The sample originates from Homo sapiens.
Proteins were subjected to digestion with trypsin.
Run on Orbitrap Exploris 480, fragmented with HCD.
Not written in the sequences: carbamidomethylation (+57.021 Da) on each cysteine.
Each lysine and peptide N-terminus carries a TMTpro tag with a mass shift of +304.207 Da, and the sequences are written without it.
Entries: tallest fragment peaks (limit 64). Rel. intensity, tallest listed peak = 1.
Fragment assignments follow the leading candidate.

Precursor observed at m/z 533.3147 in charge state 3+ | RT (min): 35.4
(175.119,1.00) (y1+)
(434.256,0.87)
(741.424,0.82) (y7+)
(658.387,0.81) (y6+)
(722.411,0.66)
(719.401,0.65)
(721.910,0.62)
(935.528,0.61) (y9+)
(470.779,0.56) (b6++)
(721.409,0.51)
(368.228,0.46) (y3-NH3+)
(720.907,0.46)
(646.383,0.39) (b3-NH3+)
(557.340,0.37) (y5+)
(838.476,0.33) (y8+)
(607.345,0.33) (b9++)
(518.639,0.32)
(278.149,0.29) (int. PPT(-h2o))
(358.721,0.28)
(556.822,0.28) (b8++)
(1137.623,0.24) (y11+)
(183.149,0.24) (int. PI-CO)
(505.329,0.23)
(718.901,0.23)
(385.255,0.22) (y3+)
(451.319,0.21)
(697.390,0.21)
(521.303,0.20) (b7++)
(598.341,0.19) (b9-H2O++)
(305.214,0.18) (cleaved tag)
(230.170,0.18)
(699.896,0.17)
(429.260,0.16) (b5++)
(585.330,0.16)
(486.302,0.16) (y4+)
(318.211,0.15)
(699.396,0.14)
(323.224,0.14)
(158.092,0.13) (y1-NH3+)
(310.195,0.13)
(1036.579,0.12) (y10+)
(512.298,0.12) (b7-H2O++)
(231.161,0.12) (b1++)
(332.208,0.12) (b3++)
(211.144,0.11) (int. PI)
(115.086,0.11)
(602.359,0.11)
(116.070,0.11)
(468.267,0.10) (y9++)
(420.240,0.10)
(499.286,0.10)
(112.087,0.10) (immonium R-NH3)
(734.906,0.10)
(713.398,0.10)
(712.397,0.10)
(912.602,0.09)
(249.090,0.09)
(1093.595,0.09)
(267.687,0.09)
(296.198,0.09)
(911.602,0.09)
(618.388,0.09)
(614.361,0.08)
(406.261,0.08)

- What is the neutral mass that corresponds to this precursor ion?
  That works out to 1596.922 Da: (m/z − 1.00728) × 3.

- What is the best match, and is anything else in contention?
  RTTPPT(-h2o)TATPIR (confidence 90%)

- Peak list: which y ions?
  y1, y3, y4, y5, y6, y7, y8, y9, y10 and y11.